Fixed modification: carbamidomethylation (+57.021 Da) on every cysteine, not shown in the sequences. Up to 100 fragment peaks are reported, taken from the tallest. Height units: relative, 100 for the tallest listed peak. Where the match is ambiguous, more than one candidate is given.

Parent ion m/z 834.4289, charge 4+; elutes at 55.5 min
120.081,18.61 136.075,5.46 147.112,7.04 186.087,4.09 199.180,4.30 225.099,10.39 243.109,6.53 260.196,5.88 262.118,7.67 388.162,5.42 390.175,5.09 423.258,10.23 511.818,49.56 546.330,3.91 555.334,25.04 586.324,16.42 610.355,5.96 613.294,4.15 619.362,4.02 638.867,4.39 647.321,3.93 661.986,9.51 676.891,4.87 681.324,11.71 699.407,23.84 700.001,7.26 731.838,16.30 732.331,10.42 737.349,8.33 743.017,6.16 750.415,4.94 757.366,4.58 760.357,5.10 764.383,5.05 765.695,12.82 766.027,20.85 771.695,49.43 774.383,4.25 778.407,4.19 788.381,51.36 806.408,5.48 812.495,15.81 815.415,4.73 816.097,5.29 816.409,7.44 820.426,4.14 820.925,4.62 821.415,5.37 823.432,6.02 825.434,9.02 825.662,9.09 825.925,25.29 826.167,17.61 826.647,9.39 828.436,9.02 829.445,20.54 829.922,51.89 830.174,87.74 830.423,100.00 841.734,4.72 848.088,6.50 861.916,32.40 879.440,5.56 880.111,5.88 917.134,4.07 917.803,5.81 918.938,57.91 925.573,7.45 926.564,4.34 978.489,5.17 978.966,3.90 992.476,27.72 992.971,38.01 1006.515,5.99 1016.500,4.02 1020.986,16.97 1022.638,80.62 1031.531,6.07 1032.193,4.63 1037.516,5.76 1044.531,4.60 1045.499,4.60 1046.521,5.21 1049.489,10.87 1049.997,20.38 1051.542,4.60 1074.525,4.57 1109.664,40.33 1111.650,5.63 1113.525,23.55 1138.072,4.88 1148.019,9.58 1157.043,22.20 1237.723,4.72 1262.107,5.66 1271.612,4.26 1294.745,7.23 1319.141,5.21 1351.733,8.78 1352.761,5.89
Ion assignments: {"147.112": "y1 +K", "260.196": "y2 +L", "423.258": "y3 +Y", "586.324": "y4 +Y", "699.407": "y5 +L", "812.495": "y6 +I", "925.573": "y7 +L", "1022.638": "y8 +P", "511.818": "y8²⁺", "1109.664": "y9 +S", "555.334": "y9²⁺", "1237.723": "y10 +Q", "619.362": "y10²⁺", "1294.745": "y11 +G", "778.407": "y27⁴⁺", "225.099": "b2 +SH", "388.162": "b3 +Y", "731.838": "b13²⁺", "788.381": "b14²⁺ +L", "861.916": "b15²⁺ +F", "918.938": "b16²⁺ +N", "992.476": "b17²⁺ +F", "661.986": "b17³⁺", "1020.986": "b18²⁺ +G", "1049.489": "b19²⁺ +G", "700.001": "b19³⁺", "1113.525": "b20²⁺ +Q", "1157.043": "b21²⁺ +S", "771.695": "b21³⁺", "1262.107": "b23²⁺ +PL", "841.734": "b23³⁺", "879.440": "b24³⁺ +I", "917.134": "b25³⁺ +L", "546.330": "y9-H2O²⁺", "610.355": "y10-H2O²⁺", "638.867": "y11-H2O²⁺", "1148.019": "b21-H2O²⁺", "829.922": "p-H2O⁴⁺", "830.174": "p-NH3⁴⁺", "186.087": "internal GQ", "243.109": "internal GGQ", "262.118": "internal FN", "390.175": "internal FGGQ", "120.081": "imm(F)", "136.075": "imm(Y)", "830.423": "p-NH3⁴⁺+i", "992.971": "b17²⁺+i", "1049.997": "b19²⁺+i"}
Proposed peptide: SHYSSTGPEFNRVLFNFGGQSPLILYYLK
Chance of being right: 99%
Modifications: none
Chemical formula: C157H228N38O43
Share of listed intensity explained: 74%
Measured neutral mass: 3333.686 Da
Order not fixed by the main ion series: S1-H2, S4-V13

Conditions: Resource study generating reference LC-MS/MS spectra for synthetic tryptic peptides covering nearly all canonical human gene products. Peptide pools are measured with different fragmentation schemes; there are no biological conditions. The sample: run type: standard. These are HCD spectra. Source: synthetic peptides.